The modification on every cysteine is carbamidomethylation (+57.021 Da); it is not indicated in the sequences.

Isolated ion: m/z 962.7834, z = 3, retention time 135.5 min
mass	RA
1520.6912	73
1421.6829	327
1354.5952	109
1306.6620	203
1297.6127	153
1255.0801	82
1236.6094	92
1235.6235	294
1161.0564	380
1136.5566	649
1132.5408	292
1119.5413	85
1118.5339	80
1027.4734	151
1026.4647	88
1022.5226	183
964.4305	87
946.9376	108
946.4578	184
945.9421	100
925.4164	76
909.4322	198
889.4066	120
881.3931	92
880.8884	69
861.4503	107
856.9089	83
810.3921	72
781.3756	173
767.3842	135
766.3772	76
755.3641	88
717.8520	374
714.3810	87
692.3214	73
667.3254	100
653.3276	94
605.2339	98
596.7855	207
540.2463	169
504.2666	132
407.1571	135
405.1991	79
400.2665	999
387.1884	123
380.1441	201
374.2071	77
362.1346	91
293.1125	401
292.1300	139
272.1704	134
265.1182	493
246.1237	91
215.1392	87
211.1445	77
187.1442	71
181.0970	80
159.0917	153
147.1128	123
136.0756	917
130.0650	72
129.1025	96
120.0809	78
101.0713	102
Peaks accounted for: y(1)+ = 147.1128 | y(3)+ = 400.2665 | y(6)+ = 714.3810 | y(7)+ = 861.4503 | y(13)+ = 1520.6912 | y(15)++ = 889.4066 | y(16)++ = 945.9421 | y(17)++ = 1027.4734 | y(19)++ = 1132.5408 | y(20)++ = 1161.0564 | y(22)++ = 1297.6127 | b(2)+ = 293.1125 | b(3)+ = 380.1441 | y(1)-H2O+ = 129.1025 | y(15)-NH3++ = 880.8884 | b(3)-H2O+ = 362.1346 | b(5)-H2O+ = 605.2339 | a(2)+ = 265.1182 | int PL = 211.1445 | int PLY = 374.2071 | imm(Q) = 101.0713 | imm(F) = 120.0809 | imm(Y) = 136.0756 | imm(W) = 159.0917 | y(15)-NH3++ isotope = 881.3931
Peptide: YESWGPLYIQESGEEQEFAQDPRK
Certainty: 0.98
Calculated monoisotopic mass: 2885.3144 Da; Share of listed intensity explained: 50%; From protein: Zinc finger and SCAN domain-containing protein 21 (ZSCAN21, Q9Y5A6); Order taken from the database: Y1-E2, P6-L7, Q10-E11, S12-E17, A19-D21, P22-R23

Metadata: This sample is of Homo sapiens origin. Sample conditions: method: Q Exactive, LC-MS/MS. Cleaved with trypsin. Fragmentation was done with HCD.